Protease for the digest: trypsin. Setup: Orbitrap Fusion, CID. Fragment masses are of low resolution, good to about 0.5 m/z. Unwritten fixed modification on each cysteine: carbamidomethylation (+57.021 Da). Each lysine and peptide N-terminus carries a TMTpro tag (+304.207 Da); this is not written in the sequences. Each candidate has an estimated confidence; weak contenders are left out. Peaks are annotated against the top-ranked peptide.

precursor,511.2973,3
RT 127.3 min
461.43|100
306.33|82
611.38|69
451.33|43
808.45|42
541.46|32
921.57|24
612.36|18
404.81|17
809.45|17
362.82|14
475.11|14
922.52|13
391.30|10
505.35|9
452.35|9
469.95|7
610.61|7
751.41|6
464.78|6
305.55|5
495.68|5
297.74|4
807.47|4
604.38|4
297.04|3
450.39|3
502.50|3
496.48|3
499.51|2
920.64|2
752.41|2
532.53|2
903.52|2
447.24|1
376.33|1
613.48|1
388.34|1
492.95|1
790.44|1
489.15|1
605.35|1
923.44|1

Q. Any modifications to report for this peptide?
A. No modifications to list.

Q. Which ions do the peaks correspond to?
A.
451.33  y(1) +K
611.38  y(2) +C
306.33  y(2)++
362.82  y(3)++ +L
391.30  y(4)++ +G
464.78  y(5)++ +F
604.38  b(3) +IAD
751.41  b(4) +F
808.45  b(5) +G
404.81  b(5)++
921.57  b(6) +L
541.46  b(7)++ +C
461.43  b(6)++ or a(2)
505.35  precursor-H2O+++
452.35  y(1) isotope
605.35  b(3) isotope
612.36  y(2) isotope
752.41  b(4) isotope
809.45  b(5) isotope
922.52  b(6) isotope

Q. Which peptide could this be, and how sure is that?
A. IADFGLCK
Reliability: secure, 99%